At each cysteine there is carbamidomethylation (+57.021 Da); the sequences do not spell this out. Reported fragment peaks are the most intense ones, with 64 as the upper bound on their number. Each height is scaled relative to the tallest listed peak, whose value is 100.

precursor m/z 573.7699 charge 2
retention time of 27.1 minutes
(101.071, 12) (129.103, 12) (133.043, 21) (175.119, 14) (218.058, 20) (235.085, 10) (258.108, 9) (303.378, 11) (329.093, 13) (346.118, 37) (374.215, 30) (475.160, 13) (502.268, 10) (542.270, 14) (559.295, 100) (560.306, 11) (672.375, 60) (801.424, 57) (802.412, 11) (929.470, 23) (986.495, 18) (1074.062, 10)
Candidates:
#1 CGQELGQAQR - confident
Modifications: only the fixed ones | Elemental formula: C44H75N17O17S | Precursor error: +0.4 ppm | Explained intensity: 87% | Order not fixed by the main ion series: A8-Q9
Peak assignments: 101.07 is Q immonium | 133.04 is a1 | 175.12 is y1 | 218.06 is b2 | 258.11 is int. QE | 329.09 is b3-NH3 | 346.12 is b3 | 374.22 is y3 | 475.16 is b4 | 502.27 is y4 | 542.27 is y5-NH3 | 559.30 is y5 | 672.38 is y6 | 801.42 is y7 | 929.47 is y8 | 986.50 is y9

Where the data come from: Proteolytic enzyme: trypsin. Instrument: Q Exactive, HCD.